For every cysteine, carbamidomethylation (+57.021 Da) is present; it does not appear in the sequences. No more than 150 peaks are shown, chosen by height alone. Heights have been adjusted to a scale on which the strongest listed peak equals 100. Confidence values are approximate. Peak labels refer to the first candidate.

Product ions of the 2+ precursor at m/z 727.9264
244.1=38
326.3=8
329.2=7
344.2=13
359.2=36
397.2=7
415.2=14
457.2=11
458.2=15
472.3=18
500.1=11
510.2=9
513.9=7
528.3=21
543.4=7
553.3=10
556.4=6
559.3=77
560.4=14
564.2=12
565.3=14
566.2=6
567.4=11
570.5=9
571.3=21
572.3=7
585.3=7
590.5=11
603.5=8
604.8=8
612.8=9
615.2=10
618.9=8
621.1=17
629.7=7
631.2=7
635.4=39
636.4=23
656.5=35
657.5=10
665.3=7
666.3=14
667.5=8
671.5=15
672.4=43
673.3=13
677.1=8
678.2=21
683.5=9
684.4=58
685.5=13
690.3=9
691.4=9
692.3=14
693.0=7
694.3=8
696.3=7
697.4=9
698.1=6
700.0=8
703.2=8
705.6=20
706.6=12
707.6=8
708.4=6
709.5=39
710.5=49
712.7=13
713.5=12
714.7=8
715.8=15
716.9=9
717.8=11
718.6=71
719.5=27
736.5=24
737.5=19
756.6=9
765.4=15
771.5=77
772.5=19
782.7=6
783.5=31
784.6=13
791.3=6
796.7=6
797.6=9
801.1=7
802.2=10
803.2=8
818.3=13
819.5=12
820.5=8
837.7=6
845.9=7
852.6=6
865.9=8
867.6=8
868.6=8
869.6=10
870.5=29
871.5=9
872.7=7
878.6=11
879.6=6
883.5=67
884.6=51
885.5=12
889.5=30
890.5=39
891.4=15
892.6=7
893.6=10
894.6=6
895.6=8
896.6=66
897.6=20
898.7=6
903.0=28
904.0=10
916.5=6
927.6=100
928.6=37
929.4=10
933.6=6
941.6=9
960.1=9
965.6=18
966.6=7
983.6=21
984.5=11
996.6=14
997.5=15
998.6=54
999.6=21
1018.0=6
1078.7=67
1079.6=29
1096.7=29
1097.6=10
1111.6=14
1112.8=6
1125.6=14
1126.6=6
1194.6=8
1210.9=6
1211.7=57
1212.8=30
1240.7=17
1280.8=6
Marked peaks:
| m/z | ion |
|---|---|
| 244.1 | y(2) +PK |
| 359.2 | y(3) +D |
| 472.3 | y(4) +L |
| 559.3 | y(5) +S |
| 672.4 | y(6) +L |
| 771.5 | y(7) +V |
| 870.5 | y(8) +V |
| 927.6 | y(9) +G |
| 998.6 | y(10) +A |
| 1111.6 | y(11) +L |
| 556.4 | y(11)(2+) |
| 1240.7 | y(12) +E |
| 621.1 | y(12)(2+) |
| 671.5 | y(13)(2+) +T |
| 344.2 | b(3) +ITE |
| 457.2 | b(4) +L |
| 528.3 | b(5) +A |
| 585.3 | b(6) +G |
| 684.4 | b(7) +V |
| 783.5 | b(8) +V |
| 896.6 | b(9) +L |
| 983.6 | b(10) +S |
| 1096.7 | b(11) +L |
| 1211.7 | b(12) +D |
| 852.6 | y(8)-H2O |
| 326.3 | b(3)-H2O |
| 510.2 | b(5)-H2O |
| 878.6 | b(9)-H2O |
| 965.6 | b(10)-H2O |
| 1078.7 | b(11)-H2O |
| 560.4 | y(5) M+1 |
| 673.3 | y(6) M+1 |
| 685.5 | b(7) M+1 |
| 772.5 | y(7) M+1 |
| 784.6 | b(8) M+1 |
| 871.5 | y(8) M+1 |
| 879.6 | b(9)-H2O M+1 |
| 897.6 | b(9) M+1 |
| 928.6 | y(9) M+1 |
| 966.6 | b(10)-H2O M+1 |
| 984.5 | b(10) M+1 |
| 999.6 | y(10) M+1 |
| 1079.6 | b(11)-H2O M+1 |
| 1097.6 | b(11) M+1 |
| 1112.8 | y(11) M+1 |
| 1212.8 | b(12) M+1 |
Possible sequences:
  ITELAGVVLSLDPK, probability 99%
Modified residues: none; Elemental formula: C66H115N15O21; Calculated mass: 1453.8392 Da; Backbone bonds with an ion: 12 of 13; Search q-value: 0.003; Observed mass: 1453.838 Da

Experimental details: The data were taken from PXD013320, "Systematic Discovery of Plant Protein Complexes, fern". Taxonomy: Ceratopteris richardii. The sample: run type: fraction series; material: frond extract; extract: native extract, size exclusion chromatography. The proteins were cleaved with trypsin. These spectra were measured on Orbitrap Fusion. Fragment m/z values are accurate only to about 0.5.